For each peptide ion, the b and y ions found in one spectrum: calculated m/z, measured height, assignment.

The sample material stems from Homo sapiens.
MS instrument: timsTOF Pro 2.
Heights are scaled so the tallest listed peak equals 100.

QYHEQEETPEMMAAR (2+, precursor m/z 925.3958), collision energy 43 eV
• 1292.561/57 = y11
• 1045.422/77 = b8
• 906.417/86 = y8
• 805.370/66 = y7
• 579.274/100 = y5
• 429.188/89 = b3

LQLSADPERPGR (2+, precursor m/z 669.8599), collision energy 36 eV
• 1164.601/93 = b11
• 1010.527/28 = b9
• 897.454/26 = y8
• 826.417/84 = y7
• 711.390/84 = y6
• 628.330/100 = b6
• 614.337/53 = y5
• 355.234/72 = b3

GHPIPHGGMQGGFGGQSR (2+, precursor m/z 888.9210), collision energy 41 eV
• 1372.618/58 = y14
• 765.364/52 = y8
• 639.336/49 = b6
• 405.224/48 = b4
• 292.140/65 = b3
• 195.088/100 = b2

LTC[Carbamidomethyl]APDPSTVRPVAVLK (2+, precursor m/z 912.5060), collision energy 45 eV
• 1281.753/56 = y12
• 1166.726/90 = y11
• 982.641/46 = y9
• 782.525/100 = y7
• 658.286/96 = b6
• 446.207/87 = b4

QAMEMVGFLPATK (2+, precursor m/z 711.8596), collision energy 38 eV
• 1092.576/26 = y10
• 832.493/63 = y8
• 733.424/43 = y7
• 676.403/55 = y6
• 529.334/45 = y5
• 416.250/100 = y4
• 200.103/67 = b2

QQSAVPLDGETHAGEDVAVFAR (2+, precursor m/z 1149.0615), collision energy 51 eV
• 1126.537/39 = b11
• 1034.526/71 = y10
• 963.489/68 = y9
• 906.468/33 = y8
• 839.426/20 = b8
• 777.425/100 = y7
• 662.398/70 = y6
• 563.330/29 = y5
• 514.262/26 = b5
• 492.293/46 = y4
• 415.194/69 = b4
• 393.224/30 = y3
• 344.156/50 = b3

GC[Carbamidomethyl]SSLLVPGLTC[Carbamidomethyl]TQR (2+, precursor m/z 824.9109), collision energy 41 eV
• 1257.698/66 = y11
• 1144.614/32 = y10
• 1031.530/48 = y9
• 932.462/100 = y8
• 835.409/50 = y7
• 814.413/34 = b8
• 778.388/36 = y6
• 717.360/6 = b7
• 665.304/52 = y5
• 618.292/25 = b6
• 564.256/31 = y4
• 505.208/75 = b5

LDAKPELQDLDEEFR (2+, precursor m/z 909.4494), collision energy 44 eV
• 1390.649/33 = y11
• 1293.596/38 = y10
• 1164.553/33 = y9
• 1051.469/33 = y8
• 923.411/31 = y7
• 895.488/69 = b8
• 808.384/32 = y6
• 767.430/35 = b7
• 695.299/36 = y5
• 654.346/42 = b6
• 580.273/51 = y4
• 525.303/59 = b5
• 451.230/84 = y3
• 428.250/70 = b4
• 322.187/100 = y2
• 300.155/46 = b3

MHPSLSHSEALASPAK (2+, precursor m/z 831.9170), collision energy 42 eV
• 1394.727/100 = y14
• 1010.527/40 = y10
• 1006.441/35 = b9
• 877.398/47 = b8
• 873.468/59 = y9
• 786.436/58 = y8
• 657.393/21 = y7
• 653.308/26 = b6
• 586.356/18 = y6
• 566.276/21 = b5
• 473.272/44 = y5
• 402.235/52 = y4
• 315.203/66 = y3
• 269.107/59 = b2

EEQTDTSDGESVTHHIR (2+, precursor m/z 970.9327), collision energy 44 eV
• 1237.592/36 = y11
• 1035.533/38 = y9
• 849.469/89 = y7
• 704.273/68 = b6
• 663.369/83 = y5
• 603.226/100 = b5
• 562.321/98 = y4

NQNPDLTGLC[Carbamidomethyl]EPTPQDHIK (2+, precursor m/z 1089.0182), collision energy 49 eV
• 1495.721/40 = y13
• 1242.542/33 = b11
• 1224.568/19 = y10
• 935.495/100 = y8
• 838.442/47 = y7
• 737.394/28 = y6
• 569.231/91 = b5
• 454.204/80 = b4

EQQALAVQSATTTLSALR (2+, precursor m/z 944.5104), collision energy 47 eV
• 1502.854/24 = y15
• 1431.817/40 = y14
• 1318.733/72 = y13
• 1247.695/65 = y12
• 1148.627/54 = y11
• 1127.569/32 = b11
• 1026.521/79 = b10
• 1020.568/63 = y10
• 933.536/63 = y9
• 868.452/45 = b8
• 862.499/40 = y8
• 761.452/100 = y7
• 740.394/81 = b7
• 660.404/80 = y6
• 641.325/46 = b6
• 570.288/84 = b5
• 457.204/85 = b4
• 446.272/82 = y4
• 386.167/81 = b3
• 258.108/37 = b2

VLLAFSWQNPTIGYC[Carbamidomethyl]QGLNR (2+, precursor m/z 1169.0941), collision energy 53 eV
• 1392.669/71 = y12
• 1278.626/43 = y11
• 1080.526/31 = y9
• 1059.562/66 = b9
• 967.441/96 = y8
• 817.461/66 = b7
• 747.357/76 = y6
• 397.281/100 = b4